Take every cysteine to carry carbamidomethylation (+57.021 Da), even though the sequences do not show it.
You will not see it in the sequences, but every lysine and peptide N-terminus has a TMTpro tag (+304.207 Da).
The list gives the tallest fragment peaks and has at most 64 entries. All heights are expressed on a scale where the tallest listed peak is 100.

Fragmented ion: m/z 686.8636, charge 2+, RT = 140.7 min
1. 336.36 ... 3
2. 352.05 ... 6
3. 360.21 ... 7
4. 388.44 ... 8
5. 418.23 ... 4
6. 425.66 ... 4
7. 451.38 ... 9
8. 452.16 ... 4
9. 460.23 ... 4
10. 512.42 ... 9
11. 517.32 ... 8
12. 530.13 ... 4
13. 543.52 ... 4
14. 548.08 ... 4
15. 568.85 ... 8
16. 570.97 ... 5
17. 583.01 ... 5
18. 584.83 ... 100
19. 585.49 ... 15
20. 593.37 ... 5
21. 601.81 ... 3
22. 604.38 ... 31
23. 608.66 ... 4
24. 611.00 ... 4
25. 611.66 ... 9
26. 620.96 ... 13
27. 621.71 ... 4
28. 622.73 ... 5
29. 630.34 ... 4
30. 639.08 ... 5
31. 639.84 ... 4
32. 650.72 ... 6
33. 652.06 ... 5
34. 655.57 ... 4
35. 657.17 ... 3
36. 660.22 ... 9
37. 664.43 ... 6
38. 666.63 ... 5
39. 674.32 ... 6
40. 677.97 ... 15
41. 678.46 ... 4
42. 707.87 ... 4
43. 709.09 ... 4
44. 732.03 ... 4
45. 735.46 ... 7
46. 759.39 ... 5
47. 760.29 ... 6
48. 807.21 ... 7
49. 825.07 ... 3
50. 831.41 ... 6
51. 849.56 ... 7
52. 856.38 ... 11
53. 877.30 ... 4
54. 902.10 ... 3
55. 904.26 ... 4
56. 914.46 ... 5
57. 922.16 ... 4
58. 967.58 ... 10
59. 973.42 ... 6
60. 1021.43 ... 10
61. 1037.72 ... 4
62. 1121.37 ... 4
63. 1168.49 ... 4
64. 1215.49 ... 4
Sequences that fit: {"IVFADGNFW": 0.80}
Matched peaks:
1. 336.36 ... 3 "n/a"
2. 352.05 ... 6 "y2+"
3. 360.21 ... 7 "n/a"
4. 388.44 ... 8 "n/a"
5. 418.23 ... 4 "b1+"
6. 425.66 ... 4 "n/a"
7. 451.38 ... 9 "n/a"
8. 452.16 ... 4 "n/a"
9. 460.23 ... 4 "n/a"
10. 512.42 ... 9 "n/a"
11. 517.32 ... 8 "b2+"
12. 530.13 ... 4 "n/a"
13. 543.52 ... 4 "n/a"
14. 548.08 ... 4 "n/a"
15. 568.85 ... 8 "n/a"
16. 570.97 ... 5 "n/a"
17. 583.01 ... 5 "n/a"
18. 584.83 ... 100 "n/a"
19. 585.49 ... 15 "n/a"
20. 593.37 ... 5 "n/a"
21. 601.81 ... 3 "n/a"
22. 604.38 ... 31 "n/a"
23. 608.66 ... 4 "n/a"
24. 611.00 ... 4 "n/a"
25. 611.66 ... 9 "n/a"
26. 620.96 ... 13 "n/a"
27. 621.71 ... 4 "n/a"
28. 622.73 ... 5 "n/a"
29. 630.34 ... 4 "n/a"
30. 639.08 ... 5 "n/a"
31. 639.84 ... 4 "n/a"
32. 650.72 ... 6 "n/a"
33. 652.06 ... 5 "n/a"
34. 655.57 ... 4 "n/a"
35. 657.17 ... 3 "n/a"
36. 660.22 ... 9 "n/a"
37. 664.43 ... 6 "b3+"
38. 666.63 ... 5 "n/a"
39. 674.32 ... 6 "n/a"
40. 677.97 ... 15 "parent-H2O++"
41. 678.46 ... 4 "n/a"
42. 707.87 ... 4 "n/a"
43. 709.09 ... 4 "n/a"
44. 732.03 ... 4 "n/a"
45. 735.46 ... 7 "b4+"
46. 759.39 ... 5 "n/a"
47. 760.29 ... 6 "n/a"
48. 807.21 ... 7 "n/a"
49. 825.07 ... 3 "n/a"
50. 831.41 ... 6 "n/a"
51. 849.56 ... 7 "n/a"
52. 856.38 ... 11 "y7+"
53. 877.30 ... 4 "n/a"
54. 902.10 ... 3 "n/a"
55. 904.26 ... 4 "n/a"
56. 914.46 ... 5 "n/a"
57. 922.16 ... 4 "n/a"
58. 967.58 ... 10 "n/a"
59. 973.42 ... 6 "n/a"
60. 1021.43 ... 10 "b7+"
61. 1037.72 ... 4 "n/a"
62. 1121.37 ... 4 "n/a"
63. 1168.49 ... 4 "n/a"
64. 1215.49 ... 4 "n/a"

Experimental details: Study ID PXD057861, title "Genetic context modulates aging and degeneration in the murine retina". The origin of the sample is Mus musculus. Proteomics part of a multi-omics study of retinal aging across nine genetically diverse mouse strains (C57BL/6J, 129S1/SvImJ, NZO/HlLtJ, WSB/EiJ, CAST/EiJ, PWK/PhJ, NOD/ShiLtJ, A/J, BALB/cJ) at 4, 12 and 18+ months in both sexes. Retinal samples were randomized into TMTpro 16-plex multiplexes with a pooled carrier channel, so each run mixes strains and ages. Sample details: material: retina; mixed conditions: nine mouse strains at 4, 12 and 18 months, both sexes, plus pooled carrier channel. Digestion of the proteins employed trypsin. Note that the data were acquired on Orbitrap Eclipse with CID fragmentation. MS2 resolution: low (0.5 m/z tolerance).